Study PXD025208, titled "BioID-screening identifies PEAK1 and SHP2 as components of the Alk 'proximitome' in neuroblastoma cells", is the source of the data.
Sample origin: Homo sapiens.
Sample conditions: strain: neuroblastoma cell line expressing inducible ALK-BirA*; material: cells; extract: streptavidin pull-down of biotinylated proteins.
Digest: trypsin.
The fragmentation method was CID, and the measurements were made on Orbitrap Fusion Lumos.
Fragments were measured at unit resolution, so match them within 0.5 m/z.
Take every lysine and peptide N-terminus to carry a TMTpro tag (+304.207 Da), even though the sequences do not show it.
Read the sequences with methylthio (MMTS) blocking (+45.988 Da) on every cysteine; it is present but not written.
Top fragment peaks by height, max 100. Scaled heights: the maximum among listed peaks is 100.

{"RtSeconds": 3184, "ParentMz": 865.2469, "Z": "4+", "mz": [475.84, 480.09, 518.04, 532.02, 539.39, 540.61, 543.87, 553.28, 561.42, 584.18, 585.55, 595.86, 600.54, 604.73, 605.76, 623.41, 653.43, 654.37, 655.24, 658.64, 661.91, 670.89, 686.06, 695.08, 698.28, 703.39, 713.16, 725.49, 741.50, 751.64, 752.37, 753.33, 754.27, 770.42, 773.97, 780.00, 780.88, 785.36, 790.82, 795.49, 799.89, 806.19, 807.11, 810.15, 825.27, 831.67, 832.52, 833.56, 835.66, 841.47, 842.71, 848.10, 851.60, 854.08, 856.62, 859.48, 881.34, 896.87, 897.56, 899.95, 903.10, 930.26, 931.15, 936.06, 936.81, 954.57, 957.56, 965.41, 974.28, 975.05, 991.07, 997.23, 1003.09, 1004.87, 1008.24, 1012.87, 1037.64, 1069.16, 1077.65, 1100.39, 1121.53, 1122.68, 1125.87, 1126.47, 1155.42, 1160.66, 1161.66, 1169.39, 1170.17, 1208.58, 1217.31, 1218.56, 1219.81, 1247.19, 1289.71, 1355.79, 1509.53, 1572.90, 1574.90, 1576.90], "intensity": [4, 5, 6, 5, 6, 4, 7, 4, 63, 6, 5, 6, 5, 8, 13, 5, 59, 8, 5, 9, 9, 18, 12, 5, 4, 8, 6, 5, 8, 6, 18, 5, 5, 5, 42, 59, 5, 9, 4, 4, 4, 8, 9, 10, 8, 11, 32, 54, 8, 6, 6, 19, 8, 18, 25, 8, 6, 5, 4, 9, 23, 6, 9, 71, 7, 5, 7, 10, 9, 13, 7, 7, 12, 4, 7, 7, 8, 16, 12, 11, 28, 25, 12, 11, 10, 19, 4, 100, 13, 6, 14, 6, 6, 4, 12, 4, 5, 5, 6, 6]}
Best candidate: KKPGDASSLPDAGLSPGSQVDSK, confident
PTMs: only the fixed ones
Elemental formula: C126[13C]28H257N31[15N]8O48
Monoisotopic mass: 3456.9570 Da
Precursor mass error: +0.4 ppm
Bond coverage: 9 of 22
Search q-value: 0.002
From protein: Unconventional myosin-IXb (MYO9B, Q13459)
Protein positions: 1391-1413
Organism: Homo sapiens
Precursor neutral mass: 3456.958 Da
Marked peaks: 653.43 = y3 +DSK | 752.37 = y4 +V | 1121.53 = y8 | 561.42 = y8²⁺ | 1208.58 = y9 +S | 725.49 = y12²⁺ +AGL | 831.67 = y14²⁺ +PD | 975.05 = y17²⁺ +SSL | 1069.16 = b13²⁺ | 1125.87 = b14²⁺ +L | 1169.39 = b15²⁺ +S | 780.00 = b15³⁺ | 1289.71 = b18²⁺ +PGS | 903.10 = b19³⁺ +Q | 936.06 = b20³⁺ +V | 773.97 = y13-H2O²⁺ or b15-H2O³⁺ | 1160.66 = b15-NH3²⁺ or b15-H2O²⁺ | 654.37 = y3 isotope | 753.33 = y4 isotope | 1122.68 = y8 isotope